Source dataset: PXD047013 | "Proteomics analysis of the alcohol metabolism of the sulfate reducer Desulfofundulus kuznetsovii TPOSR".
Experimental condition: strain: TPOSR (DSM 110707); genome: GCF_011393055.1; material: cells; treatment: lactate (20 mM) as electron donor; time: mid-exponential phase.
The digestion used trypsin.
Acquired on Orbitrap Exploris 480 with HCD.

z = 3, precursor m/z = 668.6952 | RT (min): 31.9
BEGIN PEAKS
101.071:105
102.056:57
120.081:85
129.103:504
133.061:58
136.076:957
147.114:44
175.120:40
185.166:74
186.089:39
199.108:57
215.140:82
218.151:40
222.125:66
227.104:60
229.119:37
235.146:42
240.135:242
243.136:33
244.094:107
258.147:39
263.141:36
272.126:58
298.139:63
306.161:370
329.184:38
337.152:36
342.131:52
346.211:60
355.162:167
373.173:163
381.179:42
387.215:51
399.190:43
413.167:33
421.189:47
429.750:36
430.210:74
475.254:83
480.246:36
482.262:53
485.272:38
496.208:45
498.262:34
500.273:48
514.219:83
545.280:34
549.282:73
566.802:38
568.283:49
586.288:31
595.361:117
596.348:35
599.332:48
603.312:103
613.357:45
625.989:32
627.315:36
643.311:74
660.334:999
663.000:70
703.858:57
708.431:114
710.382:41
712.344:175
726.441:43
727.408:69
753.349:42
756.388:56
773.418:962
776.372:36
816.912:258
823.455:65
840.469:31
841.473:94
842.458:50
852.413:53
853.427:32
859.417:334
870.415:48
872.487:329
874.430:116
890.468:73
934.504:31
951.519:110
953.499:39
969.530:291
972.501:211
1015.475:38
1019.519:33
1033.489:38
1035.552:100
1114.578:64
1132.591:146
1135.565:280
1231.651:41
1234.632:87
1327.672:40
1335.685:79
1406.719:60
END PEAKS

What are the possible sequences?
EIKEILDQYVIGQEQAK
Confidence: 0.99

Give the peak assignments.
imm. Q (101.07) | a1 (102.06) | y1-H2O (129.10) | imm. Y (136.08) | y1 (147.11) | int(GQ) (186.09) | a2 (215.14) | y2 (218.15) | int(LD) (229.12) | int(YV-CO) (235.15) | b2 (243.14) | int(DQ) (244.09) | int(YV) (263.14) | y3-NH3 (329.18) | y3 (346.21) | y7++ (387.22) | y4 (475.25) | b4-H2O (482.26) | b8++ (485.27) | b4 (500.27) | b9++ (566.80) | y5-NH3 (586.29) | y5 (603.31) | b5 (613.36) | y6-NH3 (643.31) | y6 (660.33) | b6-H2O (708.43) | b6 (726.44) | y7-NH3 (756.39) | y7 (773.42) | b7-H2O (823.46) | b7 (841.47) | y8 (872.49) | b8-H2O (951.52) | b8 (969.53) | y9 (1035.55) | b9-H2O (1114.58) | b9 (1132.59) | b10 (1231.65)
Probable co-eluting peptide: EKDPEATVYIFYKDMR, charge 3, m/z 669.00; its peaks: y1 (175.12) | b2 (258.15) | y2 (306.16) | b3 (373.17) | y3 (421.19) | y4 (549.28) | y5 (712.34) | y6 (859.42) | y7 (972.50) | b9 (1033.49) | y8 (1135.57) | y9 (1234.63) | y10 (1335.69) | y11 (1406.72)